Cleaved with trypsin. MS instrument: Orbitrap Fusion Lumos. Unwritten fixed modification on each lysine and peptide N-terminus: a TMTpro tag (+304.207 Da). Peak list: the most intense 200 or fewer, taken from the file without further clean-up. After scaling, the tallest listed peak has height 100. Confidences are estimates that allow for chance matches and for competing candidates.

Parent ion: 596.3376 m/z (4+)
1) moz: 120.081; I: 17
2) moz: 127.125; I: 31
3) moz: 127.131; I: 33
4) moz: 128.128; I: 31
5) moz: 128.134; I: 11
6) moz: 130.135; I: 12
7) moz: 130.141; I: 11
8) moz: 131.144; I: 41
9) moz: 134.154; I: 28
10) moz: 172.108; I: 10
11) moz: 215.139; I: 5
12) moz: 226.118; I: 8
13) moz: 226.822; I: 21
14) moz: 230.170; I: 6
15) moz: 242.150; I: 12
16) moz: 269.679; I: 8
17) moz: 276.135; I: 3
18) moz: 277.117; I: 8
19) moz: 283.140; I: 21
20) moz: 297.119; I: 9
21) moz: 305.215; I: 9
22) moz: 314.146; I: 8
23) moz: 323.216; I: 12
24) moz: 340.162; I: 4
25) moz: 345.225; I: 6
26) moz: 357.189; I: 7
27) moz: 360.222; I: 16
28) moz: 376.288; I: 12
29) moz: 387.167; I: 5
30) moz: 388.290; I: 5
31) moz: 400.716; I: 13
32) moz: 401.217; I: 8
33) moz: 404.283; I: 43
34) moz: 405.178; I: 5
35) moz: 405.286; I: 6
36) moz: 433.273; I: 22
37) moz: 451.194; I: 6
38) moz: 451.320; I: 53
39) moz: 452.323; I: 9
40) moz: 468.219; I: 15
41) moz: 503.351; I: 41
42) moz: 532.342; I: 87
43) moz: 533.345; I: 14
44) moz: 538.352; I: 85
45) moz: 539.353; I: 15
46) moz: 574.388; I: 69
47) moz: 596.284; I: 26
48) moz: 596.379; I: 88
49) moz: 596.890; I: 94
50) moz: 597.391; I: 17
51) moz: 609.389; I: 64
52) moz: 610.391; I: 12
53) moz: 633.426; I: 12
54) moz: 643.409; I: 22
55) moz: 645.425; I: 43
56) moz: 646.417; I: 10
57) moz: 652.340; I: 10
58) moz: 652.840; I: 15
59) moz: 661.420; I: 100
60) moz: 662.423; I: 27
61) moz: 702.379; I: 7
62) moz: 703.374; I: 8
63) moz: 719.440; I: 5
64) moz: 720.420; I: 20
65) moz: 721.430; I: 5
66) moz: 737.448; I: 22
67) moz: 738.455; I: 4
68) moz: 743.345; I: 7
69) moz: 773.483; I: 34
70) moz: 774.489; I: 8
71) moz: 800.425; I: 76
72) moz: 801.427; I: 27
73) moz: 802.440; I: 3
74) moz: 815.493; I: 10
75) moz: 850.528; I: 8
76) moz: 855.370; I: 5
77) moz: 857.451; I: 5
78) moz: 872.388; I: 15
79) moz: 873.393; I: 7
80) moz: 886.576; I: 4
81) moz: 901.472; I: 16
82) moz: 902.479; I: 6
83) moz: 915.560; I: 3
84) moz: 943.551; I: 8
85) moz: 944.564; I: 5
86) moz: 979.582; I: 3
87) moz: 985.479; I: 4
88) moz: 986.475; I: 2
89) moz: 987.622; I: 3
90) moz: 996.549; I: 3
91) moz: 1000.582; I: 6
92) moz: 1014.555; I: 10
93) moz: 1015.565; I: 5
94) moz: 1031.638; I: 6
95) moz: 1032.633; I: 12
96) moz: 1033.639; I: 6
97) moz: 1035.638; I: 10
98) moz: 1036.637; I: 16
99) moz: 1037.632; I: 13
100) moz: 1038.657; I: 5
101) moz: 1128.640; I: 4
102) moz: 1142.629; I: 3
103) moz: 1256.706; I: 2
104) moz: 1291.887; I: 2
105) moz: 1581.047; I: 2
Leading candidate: VVASPGQGQQFEIQASK
Reliability: secure
Mods: only the fixed ones
Calculated monoisotopic mass: 2381.3200 Da
Precursor mass error: +0.5 ppm
Explained intensity: 53%
Bond coverage: 14 of 16
Observed mass: 2381.321 Da
Order not shown by the fragments: P5-G6, Q10-F11
Marked peaks: y1 (451.32) | y2 (538.35) | y2(2+) (269.68) | y3 (609.39) | y4 (737.45) | y5 (850.53) | y6 (979.58) | b1 (404.28) | b2 (503.35) | b3 (574.39) | b4 (661.42) | b6 (815.49) | b7 (943.55) | b8 (1000.58) | b9 (1128.64) | y4-18 (719.44) | y4-17 (720.42) | y4-18(2+) (360.22) | b4-18 (643.41) | a1 (376.29) | a4 (633.43) | a7 (915.56) | int IQ (242.15) | int QF (276.14) | int FE (277.12) | int PGQ (283.14) | int QGQ (314.15) | int PGQG (340.16) | int QFE-18 (387.17) | int QFE (405.18) | int PGQGQ (468.22) | immonium F (120.08) | tag ion (305.22) | reporter (127.13) | reporter (127.13) | reporter (128.13) | reporter (128.13) | reporter (130.14) | reporter (130.14) | reporter (131.14) | reporter (134.15) | b1 isotope (405.29) | y1 isotope (452.32) | y2 isotope (539.35) | y3 isotope (610.39) | b4 isotope (662.42) | y4-17 isotope (721.43) | y4 isotope (738.46)
Another precursor seems to contribute: GAVIQLTPQTEAVR [z=3] - y3 (345.23) | b2 (433.27) | b3 (532.34) | b4 (645.43) | y6 (703.37) | b5 (773.48) | y7 (800.43) | y8 (901.47) | b7 (987.62) | y9 (1014.56)